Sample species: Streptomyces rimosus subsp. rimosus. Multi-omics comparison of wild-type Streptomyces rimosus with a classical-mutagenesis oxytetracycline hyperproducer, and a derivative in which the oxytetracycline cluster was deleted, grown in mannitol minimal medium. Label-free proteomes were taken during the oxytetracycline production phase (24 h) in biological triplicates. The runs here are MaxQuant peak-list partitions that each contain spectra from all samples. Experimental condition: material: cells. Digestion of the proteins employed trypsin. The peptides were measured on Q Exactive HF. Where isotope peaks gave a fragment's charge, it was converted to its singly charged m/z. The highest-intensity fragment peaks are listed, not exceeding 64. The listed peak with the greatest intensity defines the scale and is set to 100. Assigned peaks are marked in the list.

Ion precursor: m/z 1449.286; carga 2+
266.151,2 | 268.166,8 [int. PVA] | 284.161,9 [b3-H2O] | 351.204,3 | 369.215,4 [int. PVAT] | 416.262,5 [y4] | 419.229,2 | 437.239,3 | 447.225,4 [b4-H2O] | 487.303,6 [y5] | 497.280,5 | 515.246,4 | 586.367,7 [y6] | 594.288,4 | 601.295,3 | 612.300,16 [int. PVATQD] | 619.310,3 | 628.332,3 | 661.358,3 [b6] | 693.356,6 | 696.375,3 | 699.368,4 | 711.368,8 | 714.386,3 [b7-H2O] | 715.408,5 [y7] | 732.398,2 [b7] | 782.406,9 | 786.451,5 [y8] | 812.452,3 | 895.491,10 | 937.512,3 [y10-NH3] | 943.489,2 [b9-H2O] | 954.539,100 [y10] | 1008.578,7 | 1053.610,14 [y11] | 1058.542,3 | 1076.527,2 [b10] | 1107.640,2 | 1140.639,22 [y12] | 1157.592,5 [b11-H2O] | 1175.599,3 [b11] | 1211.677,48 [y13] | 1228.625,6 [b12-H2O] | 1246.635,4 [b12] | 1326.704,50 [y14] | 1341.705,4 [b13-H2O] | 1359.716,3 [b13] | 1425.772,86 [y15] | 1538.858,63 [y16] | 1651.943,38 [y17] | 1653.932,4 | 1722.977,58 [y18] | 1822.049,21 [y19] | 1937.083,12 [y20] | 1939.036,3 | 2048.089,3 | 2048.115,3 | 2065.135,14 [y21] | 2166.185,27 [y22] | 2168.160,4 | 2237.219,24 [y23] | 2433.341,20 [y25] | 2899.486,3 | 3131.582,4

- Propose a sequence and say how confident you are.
  ISTYPVATQDVALIVDASVPAAEVAGALR
Reliability: very strong, 99%
Competing matches: nothing close